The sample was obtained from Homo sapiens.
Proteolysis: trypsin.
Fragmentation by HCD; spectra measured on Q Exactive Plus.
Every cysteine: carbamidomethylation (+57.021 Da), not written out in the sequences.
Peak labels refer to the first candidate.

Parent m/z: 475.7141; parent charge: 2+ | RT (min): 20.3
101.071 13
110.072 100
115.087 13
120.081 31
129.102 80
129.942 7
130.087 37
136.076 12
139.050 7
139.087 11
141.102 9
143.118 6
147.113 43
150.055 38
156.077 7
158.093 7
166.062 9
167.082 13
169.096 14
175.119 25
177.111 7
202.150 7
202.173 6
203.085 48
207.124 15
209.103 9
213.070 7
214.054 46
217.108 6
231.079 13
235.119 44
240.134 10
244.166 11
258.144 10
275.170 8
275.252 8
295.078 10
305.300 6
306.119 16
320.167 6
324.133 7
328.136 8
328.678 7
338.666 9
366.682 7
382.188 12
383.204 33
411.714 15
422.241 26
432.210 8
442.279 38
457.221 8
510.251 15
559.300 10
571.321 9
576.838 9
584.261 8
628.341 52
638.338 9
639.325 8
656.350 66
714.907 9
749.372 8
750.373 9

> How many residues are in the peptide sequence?
It has 7 residues.

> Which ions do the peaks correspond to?
| m/z | ion |
|---|---|
| 101.07 | immonium Q |
| 110.07 | immonium H |
| 120.08 | immonium F |
| 129.10 | y1-H2O |
| 130.09 | y1-NH3 |
| 147.11 | y1 |
| 231.08 | b2-CH4SO |
| 258.14 | y2-NH3 |
| 275.17 | y2 |
| 295.08 | b2 |
| 320.17 | y5-NH3++ |
| 328.68 | y5++ |
| 382.19 | internal PHF |
| 422.24 | y3 |
| 559.30 | y4 |
| 639.33 | y5-NH3 |
| 656.35 | y5 |

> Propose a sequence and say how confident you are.
M[Oxidation]M[Oxidation]PHFQK
Certainty: 99%

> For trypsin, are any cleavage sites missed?
Zero.

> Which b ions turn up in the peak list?
b2.

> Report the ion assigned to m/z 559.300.
It is y4 at m/z 559.300: the last 4 residues (HFQK), charge 1+.